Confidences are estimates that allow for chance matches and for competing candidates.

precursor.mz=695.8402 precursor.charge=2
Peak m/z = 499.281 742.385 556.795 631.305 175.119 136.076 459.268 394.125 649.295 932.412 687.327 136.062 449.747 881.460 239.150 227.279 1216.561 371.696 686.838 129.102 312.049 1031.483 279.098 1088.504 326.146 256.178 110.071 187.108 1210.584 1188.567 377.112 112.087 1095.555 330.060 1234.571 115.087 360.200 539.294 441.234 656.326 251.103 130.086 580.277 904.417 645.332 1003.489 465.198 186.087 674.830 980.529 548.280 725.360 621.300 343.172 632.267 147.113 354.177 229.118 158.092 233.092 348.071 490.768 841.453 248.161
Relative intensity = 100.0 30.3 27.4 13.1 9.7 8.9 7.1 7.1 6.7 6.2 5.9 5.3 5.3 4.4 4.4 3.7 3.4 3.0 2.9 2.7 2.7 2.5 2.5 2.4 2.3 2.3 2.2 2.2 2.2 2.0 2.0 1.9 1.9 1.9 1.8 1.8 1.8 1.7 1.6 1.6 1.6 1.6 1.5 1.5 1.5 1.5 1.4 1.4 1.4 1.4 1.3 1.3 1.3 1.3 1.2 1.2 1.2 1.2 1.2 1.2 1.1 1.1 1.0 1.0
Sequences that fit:
1) YDDVRPGEVGQR (0.99)
Modified residues: none
Monoisotopic mass: 1389.6637 Da
Identified fragments:
499.281  y9(2+)
742.385  y7
556.795  y10(2+)
175.119  y1
136.076  imm(Y)
459.268  y4
394.125  b3
649.295  b5
932.412  b8
687.327  precursor-17(2+)
449.747  y8(2+)
881.460  y8-17
1216.561  b11
371.696  y7(2+)
686.838  precursor-18(2+)
1031.483  b9
279.098  b2
1088.504  b10
256.178  internal VR
1210.584  y11-17
1188.567  a11
112.087  imm(R-17)
1095.555  y10-17
360.200  y3
441.234  y8-17(2+)
251.103  a2
904.417  a8
645.332  y6
1003.489  a9
186.087  internal GQ
980.529  y9-17
548.280  y10-17(2+)
725.360  y7-17
621.300  a5
343.172  y3-17
632.267  b5-17
229.118  internal EV
158.092  y1-17
490.768  y9-17(2+)

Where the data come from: The enzyme used for digestion was trypsin. Fragment ions were generated by HCD.